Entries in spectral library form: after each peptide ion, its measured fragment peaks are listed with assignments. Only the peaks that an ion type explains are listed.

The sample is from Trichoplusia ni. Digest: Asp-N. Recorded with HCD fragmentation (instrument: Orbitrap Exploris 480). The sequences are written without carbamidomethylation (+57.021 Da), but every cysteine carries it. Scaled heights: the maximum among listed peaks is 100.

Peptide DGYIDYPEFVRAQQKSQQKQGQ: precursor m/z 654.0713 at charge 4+
120.082 2 imm. F
130.050 2 y1-NH3
136.076 100 imm. Y
145.061 2 a2
147.077 4 y1
173.056 3 b2
201.123 3 internal-ID-CO
204.098 3 y2
229.119 8 internal-ID
308.123 2 a3
336.119 16 b3
460.251 3 y4
629.666 35 y16³⁺
684.022 7 y17³⁺
684.355 12 y17³⁺ iso1
722.366 2 y18³⁺
722.697 4 y18³⁺ iso1
757.414 3 y13²⁺
803.404 5 y7
830.946 7 y14²⁺
895.473 10 y15²⁺
935.486 7 y16-NH3²⁺
943.996 24 y16²⁺
Estimated probability: 0.99

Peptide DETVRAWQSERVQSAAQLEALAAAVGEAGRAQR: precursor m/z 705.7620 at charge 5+
143.082 4 internal-AA
157.134 5 internal-AL-CO
175.119 7 y1
185.129 4 internal-AL
187.072 3 internal-GE
200.103 4 internal-AQ
215.140 3 internal-LE-CO
217.082 5 a2
243.135 7 internal-LE
245.077 7 b2
329.692 4 y6²⁺
422.723 13 y8²⁺
472.258 16 y9²⁺
507.776 27 y10²⁺
543.295 65 y11²⁺
558.274 5 b14³⁺
578.814 100 y12²⁺
605.636 3 b16³⁺
635.356 52 y13²⁺
658.379 3 y6
670.875 80 y14²⁺
686.016 4 b18³⁺
686.349 6 b18³⁺ iso1
726.394 7 y15-H2O²⁺
729.363 4 b12²⁺
735.397 57 y15²⁺
791.939 32 y16²⁺
827.412 8 y8-NH3
827.901 7 b14-H2O²⁺
828.408 9 b14-H2O²⁺ iso1
836.909 12 b14²⁺
847.452 5 y17-NH3²⁺
863.425 5 b15-H2O²⁺
872.425 36 b15²⁺
907.943 43 b16²⁺
926.481 4 y9-NH3
962.971 3 b17-H2O²⁺
963.468 5 b17-NH3²⁺
971.974 93 b17²⁺
1020.005 4 b18-NH3²⁺
1028.515 19 b18²⁺
1084.525 4 b19-NH3²⁺
1093.040 18 b19²⁺
1120.047 6 b20-NH3²⁺
1128.555 25 b20²⁺
Estimated probability: 0.99